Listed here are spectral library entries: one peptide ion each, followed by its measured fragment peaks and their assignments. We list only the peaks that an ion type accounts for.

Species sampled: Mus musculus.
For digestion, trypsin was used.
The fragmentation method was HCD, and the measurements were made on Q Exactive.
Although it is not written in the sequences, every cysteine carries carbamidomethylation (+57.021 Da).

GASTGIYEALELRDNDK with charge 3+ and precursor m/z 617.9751
129.065 = 23% b2 / 129.102 = 21% y1-H2O / 130.086 = 14% y1-NH3 / 136.075 = 40% imm Y / 147.113 = 27% y1
198.087 = 11% b3-H2O / 216.098 = 13% b3 / 246.108 = 10% y4++ / 262.138 = 7% y2 / 299.134 = 19% b4-H2O
334.176 = 7% int. GIY / 364.150 = 14% int. YEA / 376.182 = 10% y3 / 537.281 = 13% y9++ / 601.802 = 32% y10++
647.316 = 8% y5 / 683.334 = 100% y11++ / 739.877 = 25% y12++ / 760.396 = 31% y6 / 768.389 = 65% y13++
768.888 = 73% y13++ 13C / 818.907 = 26% y14++ / 862.424 = 33% y15++ / 889.437 = 27% y7 / 945.467 = 8% b10-H2O
1002.518 = 18% y8 / 1073.558 = 33% y9 / 1365.665 = 13% y11
Assignment confidence: firm

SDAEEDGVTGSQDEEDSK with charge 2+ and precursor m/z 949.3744
201.087 = 24% int. AE / 203.065 = 20% b2 / 234.144 = 17% y2 / 258.145 = 9% int. GVT / 274.102 = 23% b3
330.130 = 12% int. AEE / 349.175 = 12% y3 / 403.145 = 26% b4 / 478.211 = 23% y4 / 532.184 = 21% b5
607.251 = 14% y5 / 704.237 = 12% b7 / 722.283 = 21% y6 / 937.379 = 23% y8 / 994.395 = 56% y9
1095.440 = 100% y10 / 1233.516 = 15% y12-H2O / 1251.528 = 41% y12 / 1366.558 = 47% y13 / 1495.594 = 15% y14
Assignment confidence: firm

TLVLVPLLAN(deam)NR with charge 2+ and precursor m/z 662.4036
175.118 = 12% y1 / 187.144 = 45% a2 / 197.128 = 10% b2-H2O / 215.139 = 60% b2 / 272.134 = 6% y2-NH3
289.161 = 100% y2 / 296.196 = 12% b3-H2O / 314.206 = 63% b3 / 324.227 = 5% int. PLL / 326.243 = 5% int. LVL
399.296 = 5% a4 / 404.188 = 6% y3 / 409.281 = 10% b4-H2O / 427.292 = 20% b4 / 475.226 = 5% y4
798.449 = 34% y7 / 993.573 = 6% y9-NH3 / 994.569 = 6% y9-NH3 13C
Assignment confidence: firm

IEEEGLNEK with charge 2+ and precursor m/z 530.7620
84.045 = 5% imm E-H2O / 84.081 = 8% imm K-NH3 / 86.097 = 100% imm L/I / 102.055 = 16% imm E / 129.102 = 11% y1-H2O
130.087 = 6% y1-NH3 / 147.113 = 12% y1 / 215.139 = 36% a2 / 241.081 = 5% int. EE-H2O / 243.134 = 23% b2
258.145 = 3% y2-H2O / 259.093 = 3% int. EE / 276.158 = 2% y2 / 316.116 = 1% int. EEG / 372.179 = 2% b3
373.169 = 3% y3-NH3 / 390.198 = 8% y3 / 503.279 = 2% y4 / 560.305 = 10% y5 / 671.328 = 2% b6
689.346 = 6% y6 / 800.380 = 5% y7-H2O / 818.387 = 14% y7 / 929.416 = 2% y8-H2O / 947.431 = 7% y8
Assignment confidence: firm